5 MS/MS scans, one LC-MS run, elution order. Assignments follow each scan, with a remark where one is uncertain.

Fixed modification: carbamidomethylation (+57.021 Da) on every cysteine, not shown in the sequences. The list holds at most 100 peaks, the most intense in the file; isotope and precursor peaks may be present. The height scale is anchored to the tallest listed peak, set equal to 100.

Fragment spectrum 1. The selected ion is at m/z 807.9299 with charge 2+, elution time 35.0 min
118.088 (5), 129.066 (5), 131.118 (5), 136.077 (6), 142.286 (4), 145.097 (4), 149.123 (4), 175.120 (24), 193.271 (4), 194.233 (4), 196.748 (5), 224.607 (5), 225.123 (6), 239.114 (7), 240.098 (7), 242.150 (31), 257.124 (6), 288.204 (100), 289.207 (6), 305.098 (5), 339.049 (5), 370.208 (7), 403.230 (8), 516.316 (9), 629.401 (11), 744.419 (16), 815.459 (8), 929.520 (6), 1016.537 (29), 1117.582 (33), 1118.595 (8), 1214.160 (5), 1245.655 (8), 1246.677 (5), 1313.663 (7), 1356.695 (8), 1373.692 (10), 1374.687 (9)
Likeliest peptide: QILIMQQDVEELR, very low, 35%
What each peak is: y1+ (175.120), b2-NH3+ (225.123), b2+ (242.150), int. QQ (257.124), y2+ (288.204), y2+ isotope (289.207), y11-NH3+ (1356.695), y11+ (1373.692), y11+ isotope (1374.687)

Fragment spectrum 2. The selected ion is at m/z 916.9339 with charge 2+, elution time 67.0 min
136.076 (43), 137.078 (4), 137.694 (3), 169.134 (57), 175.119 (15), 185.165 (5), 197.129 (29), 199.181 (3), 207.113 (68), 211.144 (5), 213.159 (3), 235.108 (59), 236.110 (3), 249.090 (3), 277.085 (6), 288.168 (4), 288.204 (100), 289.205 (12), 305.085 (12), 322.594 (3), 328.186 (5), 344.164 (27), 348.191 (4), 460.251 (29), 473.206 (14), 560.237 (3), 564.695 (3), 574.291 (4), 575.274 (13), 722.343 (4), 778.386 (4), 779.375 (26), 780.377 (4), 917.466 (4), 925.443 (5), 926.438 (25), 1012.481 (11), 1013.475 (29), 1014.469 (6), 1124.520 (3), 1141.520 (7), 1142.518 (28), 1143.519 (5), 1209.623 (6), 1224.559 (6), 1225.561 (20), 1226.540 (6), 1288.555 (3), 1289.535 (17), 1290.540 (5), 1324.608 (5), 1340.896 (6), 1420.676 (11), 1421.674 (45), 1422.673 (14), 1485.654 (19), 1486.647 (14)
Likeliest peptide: unidentified

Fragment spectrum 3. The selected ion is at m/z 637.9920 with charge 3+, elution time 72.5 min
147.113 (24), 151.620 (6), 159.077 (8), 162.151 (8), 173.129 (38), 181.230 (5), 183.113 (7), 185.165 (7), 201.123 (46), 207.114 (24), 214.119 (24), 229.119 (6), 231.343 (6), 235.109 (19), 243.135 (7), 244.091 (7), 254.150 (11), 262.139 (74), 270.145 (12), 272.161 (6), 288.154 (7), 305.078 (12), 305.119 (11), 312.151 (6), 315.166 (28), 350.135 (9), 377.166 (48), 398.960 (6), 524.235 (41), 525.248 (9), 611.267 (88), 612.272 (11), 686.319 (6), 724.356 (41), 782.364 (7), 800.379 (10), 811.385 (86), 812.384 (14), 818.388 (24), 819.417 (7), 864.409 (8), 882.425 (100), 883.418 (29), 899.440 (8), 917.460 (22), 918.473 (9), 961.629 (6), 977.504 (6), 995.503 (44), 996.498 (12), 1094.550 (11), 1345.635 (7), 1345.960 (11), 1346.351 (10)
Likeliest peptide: GGVTSSSLEVLASLSFDDK, very high, 99%
What each peak is: y1+ (147.113), int. AS (159.077), int. VT-CO (173.129), int. VT-H2O (183.113), int. VT (201.123), int. SF-CO (207.114), b3+ (214.119), int. EV (229.119), int. SF (235.109), int. LE (243.135), int. LAS-H2O (254.150), y2+ (262.139), int. VTS-H2O (270.145), int. LAS (272.161), int. VTS (288.154), b4+ (315.166), int. SFD (350.135), y3+ (377.166), y4+ (524.235), y5+ (611.267), y5+ isotope (612.272), y6+ (724.356), b9-H2O+ (800.379), y7+ (811.385), y7+ isotope (812.384), b9+ (818.388), y8-H2O+ (864.409), y8+ (882.425), b10-H2O+ (899.440), b10+ (917.460), y9-H2O+ (977.504), y9+ (995.503), y9+ isotope (996.498)

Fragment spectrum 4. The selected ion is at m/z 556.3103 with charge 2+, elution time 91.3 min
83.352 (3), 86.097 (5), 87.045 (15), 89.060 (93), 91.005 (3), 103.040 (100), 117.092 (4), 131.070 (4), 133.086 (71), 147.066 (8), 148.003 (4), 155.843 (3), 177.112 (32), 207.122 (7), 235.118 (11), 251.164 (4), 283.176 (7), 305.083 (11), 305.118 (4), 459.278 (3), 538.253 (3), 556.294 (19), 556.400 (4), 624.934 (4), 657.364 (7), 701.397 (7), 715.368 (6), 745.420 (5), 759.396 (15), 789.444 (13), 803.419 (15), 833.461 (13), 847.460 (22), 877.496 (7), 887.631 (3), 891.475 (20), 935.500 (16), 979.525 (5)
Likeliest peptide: none found

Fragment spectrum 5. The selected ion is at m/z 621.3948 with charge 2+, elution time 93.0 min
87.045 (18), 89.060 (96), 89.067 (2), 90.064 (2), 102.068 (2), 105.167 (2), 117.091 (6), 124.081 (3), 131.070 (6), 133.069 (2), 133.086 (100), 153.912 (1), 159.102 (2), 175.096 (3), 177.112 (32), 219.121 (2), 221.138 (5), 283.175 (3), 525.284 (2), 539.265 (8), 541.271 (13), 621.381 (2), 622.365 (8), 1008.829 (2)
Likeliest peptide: unknown

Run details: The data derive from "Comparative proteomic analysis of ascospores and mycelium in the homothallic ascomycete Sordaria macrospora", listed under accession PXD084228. The material is from Sordaria macrospora. The study compares the proteomes of wild-type Sordaria macrospora sexual spores (ascospores) and vegetative mycelium to understand spore stress resistance. Three biological replicates per stage were analysed by label-free quantitative LC-MS after gel fractionation of each sample. Recorded for this sample: genotype: wild type; medium: SWG medium. Proteolysis was carried out with trypsin. Spectra were acquired by HCD fragmentation; the instrument was Q Exactive HF.